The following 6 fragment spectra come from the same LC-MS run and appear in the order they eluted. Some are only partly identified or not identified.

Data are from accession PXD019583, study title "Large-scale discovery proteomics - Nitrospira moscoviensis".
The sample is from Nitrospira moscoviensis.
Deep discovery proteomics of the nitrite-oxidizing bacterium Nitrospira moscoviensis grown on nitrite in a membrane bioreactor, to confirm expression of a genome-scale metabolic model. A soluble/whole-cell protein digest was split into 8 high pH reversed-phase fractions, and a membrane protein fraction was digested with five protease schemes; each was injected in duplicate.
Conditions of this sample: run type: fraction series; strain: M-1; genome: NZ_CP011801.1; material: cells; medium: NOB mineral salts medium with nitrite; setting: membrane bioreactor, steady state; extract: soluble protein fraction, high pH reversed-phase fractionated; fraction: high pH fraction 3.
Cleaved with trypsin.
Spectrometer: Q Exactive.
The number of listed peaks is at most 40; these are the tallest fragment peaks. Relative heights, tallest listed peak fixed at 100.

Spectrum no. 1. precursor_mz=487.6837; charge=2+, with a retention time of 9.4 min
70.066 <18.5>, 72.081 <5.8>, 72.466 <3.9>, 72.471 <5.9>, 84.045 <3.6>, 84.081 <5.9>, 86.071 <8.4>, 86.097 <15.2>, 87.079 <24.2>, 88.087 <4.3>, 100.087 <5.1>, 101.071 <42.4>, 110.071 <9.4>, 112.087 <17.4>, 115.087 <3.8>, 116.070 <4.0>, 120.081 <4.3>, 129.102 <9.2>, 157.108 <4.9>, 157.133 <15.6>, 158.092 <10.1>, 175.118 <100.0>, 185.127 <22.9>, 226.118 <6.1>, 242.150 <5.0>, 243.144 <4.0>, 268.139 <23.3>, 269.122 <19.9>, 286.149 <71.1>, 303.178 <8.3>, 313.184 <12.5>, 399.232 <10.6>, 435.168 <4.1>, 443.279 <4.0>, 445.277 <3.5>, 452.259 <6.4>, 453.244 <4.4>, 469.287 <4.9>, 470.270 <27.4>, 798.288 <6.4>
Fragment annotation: none made
Candidate: none found

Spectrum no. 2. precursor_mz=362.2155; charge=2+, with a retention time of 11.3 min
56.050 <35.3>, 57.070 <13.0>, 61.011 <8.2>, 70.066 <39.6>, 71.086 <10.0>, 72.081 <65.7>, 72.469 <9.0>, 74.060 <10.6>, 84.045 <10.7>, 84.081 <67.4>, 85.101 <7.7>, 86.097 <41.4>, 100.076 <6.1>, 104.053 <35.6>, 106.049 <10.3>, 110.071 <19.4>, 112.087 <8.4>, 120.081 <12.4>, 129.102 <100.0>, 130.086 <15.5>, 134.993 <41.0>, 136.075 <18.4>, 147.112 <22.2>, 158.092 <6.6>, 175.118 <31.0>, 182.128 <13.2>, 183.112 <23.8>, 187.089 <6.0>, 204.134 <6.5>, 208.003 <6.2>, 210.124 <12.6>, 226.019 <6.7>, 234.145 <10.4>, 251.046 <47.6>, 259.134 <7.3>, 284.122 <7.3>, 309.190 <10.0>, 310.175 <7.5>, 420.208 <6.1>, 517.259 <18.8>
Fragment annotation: none made
Candidate: unidentified

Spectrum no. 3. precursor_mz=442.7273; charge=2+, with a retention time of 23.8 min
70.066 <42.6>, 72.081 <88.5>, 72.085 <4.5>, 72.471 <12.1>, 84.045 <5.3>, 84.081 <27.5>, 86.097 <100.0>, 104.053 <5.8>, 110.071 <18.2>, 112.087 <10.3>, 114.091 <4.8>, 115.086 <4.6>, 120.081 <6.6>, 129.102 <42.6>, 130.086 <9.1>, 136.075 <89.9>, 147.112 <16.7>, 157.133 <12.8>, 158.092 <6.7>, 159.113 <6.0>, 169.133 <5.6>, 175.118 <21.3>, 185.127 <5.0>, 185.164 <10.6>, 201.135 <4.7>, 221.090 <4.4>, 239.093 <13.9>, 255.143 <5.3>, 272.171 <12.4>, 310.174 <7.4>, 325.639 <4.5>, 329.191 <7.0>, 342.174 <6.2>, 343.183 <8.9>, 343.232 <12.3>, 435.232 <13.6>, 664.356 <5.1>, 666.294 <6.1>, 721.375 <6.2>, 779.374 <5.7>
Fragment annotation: 136.075 [immonium Y] | 72.081 [immonium V] | 70.066 [immonium P] | 129.102 [y1-H2O] | 84.081 [immonium K-NH3] | 147.112 [y1] | 343.232 [y3] | 130.086 [y1-NH3] | 721.375 [y7] | 664.356 [y6] | 221.090 [b2]
Candidate: YGYGTPVK, 0.65; else anything else, 0.35

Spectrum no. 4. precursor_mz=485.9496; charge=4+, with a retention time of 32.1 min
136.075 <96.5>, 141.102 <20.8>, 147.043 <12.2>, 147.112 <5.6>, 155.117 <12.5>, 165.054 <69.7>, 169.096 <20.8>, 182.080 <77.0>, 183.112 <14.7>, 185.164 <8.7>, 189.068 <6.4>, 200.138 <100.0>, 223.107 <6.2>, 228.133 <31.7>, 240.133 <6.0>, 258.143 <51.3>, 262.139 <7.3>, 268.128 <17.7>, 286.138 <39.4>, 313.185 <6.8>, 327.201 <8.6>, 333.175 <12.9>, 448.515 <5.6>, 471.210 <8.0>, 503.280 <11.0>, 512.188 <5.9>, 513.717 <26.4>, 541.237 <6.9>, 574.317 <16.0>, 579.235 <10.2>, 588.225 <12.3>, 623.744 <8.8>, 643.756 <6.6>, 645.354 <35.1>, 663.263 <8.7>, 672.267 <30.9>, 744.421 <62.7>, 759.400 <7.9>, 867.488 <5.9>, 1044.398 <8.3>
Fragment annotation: none made
Candidate: not identified

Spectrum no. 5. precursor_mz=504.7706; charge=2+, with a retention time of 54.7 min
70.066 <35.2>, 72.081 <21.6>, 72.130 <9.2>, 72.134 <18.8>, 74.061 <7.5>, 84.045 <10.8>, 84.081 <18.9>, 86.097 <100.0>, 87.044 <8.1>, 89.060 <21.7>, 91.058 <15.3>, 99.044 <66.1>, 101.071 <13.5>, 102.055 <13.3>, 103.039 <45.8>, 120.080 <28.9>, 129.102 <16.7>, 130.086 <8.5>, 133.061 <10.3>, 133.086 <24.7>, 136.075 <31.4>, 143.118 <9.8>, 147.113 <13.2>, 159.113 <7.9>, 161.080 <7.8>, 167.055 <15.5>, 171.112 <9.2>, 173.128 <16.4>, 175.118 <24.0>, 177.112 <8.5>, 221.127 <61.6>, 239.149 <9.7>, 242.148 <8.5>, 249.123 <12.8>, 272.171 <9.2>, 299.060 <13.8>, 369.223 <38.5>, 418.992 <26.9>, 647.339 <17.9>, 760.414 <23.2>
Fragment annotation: 86.097 [immonium L/I] | 221.127 [a2] | 120.080 [immonium F] | 175.118 [y1] | 760.414 [y6] | 647.339 [y5] | 102.055 [immonium E] | 249.123 [b2] | 84.045 [immonium E-H2O] | 74.061 [a1]
Candidate: TFLTEIER, 0.50; else anything else, 0.50

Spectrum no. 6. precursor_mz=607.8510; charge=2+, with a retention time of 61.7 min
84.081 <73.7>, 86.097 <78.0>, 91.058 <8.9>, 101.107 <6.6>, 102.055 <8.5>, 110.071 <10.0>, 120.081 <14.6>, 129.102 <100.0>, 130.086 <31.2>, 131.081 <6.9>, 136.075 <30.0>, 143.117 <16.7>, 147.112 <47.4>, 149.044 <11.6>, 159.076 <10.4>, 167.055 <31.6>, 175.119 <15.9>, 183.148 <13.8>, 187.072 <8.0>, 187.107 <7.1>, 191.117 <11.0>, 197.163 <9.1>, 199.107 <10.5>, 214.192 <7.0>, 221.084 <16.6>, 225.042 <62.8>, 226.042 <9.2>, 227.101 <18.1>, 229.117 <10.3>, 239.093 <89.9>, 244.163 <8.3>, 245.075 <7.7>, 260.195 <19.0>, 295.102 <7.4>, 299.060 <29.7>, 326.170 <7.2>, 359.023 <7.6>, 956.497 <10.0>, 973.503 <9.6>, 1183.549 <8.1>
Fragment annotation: 129.102 [y1-H2O] | 86.097 [immonium L/I] | 84.081 [immonium K-NH3] | 147.112 [y1] | 130.086 [y1-NH3] | 260.195 [y2] | 956.497 [y8-NH3] | 973.503 [y8] | 102.055 [immonium E] | 214.192 [a2] | 101.107 [a1]
Candidate: KIQDILDEIK, 0.70; else anything else, 0.30